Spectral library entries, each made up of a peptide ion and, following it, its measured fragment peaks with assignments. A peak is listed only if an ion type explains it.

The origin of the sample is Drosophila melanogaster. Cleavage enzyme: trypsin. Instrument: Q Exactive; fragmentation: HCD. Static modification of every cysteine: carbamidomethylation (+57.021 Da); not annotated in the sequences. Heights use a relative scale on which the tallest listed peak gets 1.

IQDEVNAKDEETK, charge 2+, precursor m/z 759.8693
(129.102 1.00) <y1-H2O>
(130.086 0.43) <y1-NH3>
(147.112 0.54) <y1>
(242.149 0.55) <b2>
(248.160 0.36) <y2>
(357.179 0.33) <b3>
(621.272 0.42) <y5>
(820.408 0.36) <y7>
(934.448 0.48) <y8>
Estimated confidence: very strong, 99%